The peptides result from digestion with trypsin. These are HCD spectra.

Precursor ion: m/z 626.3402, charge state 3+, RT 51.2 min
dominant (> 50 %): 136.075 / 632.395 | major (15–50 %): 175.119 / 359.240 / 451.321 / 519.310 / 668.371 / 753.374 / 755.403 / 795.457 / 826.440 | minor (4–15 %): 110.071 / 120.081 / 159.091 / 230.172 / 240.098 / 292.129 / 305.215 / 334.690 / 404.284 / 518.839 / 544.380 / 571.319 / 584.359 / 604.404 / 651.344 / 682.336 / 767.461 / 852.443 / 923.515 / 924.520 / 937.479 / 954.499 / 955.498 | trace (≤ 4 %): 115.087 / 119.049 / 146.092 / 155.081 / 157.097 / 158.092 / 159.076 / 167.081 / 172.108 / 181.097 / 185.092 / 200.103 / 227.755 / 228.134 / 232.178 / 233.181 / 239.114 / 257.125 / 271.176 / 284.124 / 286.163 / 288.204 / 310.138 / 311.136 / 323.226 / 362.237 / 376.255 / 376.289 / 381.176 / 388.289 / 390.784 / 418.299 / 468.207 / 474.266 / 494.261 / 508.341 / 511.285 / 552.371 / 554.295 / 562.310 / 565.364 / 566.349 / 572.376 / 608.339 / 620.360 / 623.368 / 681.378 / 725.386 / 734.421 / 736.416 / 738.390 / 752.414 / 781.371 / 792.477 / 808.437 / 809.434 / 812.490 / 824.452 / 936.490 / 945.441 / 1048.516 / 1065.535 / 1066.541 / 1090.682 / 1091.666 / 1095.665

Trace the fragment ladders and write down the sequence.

Precursor at m/z 626.3402 and 3+, hence neutral mass 1875.999 Da.

Here is the y series, read from the C-terminus and starting from water plus a proton (19.018):
y1 175.119: +156.101 = R
y2 288.204: +113.085 = L/I
y3 359.240: +71.036 = A
y4 474.266: +115.026 = D
y5 571.319: +97.053 = P
y6 668.371: +97.052 = P
y7 755.403: +87.032 = S
y8 826.440: +71.037 = A
y9 954.499: +128.059 = Q
From the end of the y ladder to the whole peptide (MH+): 922.51 = an open gap

b ladder, starting at 1.007 for a proton, read from the N-terminus:
b1 404.284: +403.277 = V with the terminal +304.21
b2 519.310: +115.026 = D
b3 632.395: +113.085 = L/I
b4 795.457: +163.062 = Y
b5 923.515: +128.058 = Q

Calculated mass 1876.002 Da; matched peptide [+304.2071]-VDLYQQASPPDALR. The masses do not tell L from I, so that choice is not read from the ladders.

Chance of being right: 99%
Peaks accounted for:
  175.119 y1
  288.204 y2
  359.240 y3
  474.266 y4
  571.319 y5
  286.163 y5^2+
  668.371 y6
  334.690 y6^2+
  755.403 y7
  826.440 y8
  954.499 y9
  404.284 b1
  519.310 b2
  632.395 b3
  795.457 b4
  923.515 b5
  158.092 y1-NH3
  271.176 y2-NH3
  554.295 y5-NH3
  651.344 y6-NH3
  808.437 y8-H2O
  936.490 y9-H2O
  937.479 y9-NH3
  1065.535 y10-NH3
  376.289 a1
  604.404 a3
  767.461 a4
  157.097 internal-SP-CO
  159.076 internal-AS
  167.081 internal-SP-H2O
  172.108 internal-QA-CO
  185.092 internal-SP
  200.103 internal-QA
  257.125 internal-QQ
  284.124 internal-PDA
  292.129 internal-YQ
  310.138 internal-PPD
  381.176 internal-PPDA
  494.261 internal-PPDAL
  136.075 immonium Y
  305.215 whole tag
  924.520 b5 M+1
  1066.541 y10-NH3 M+1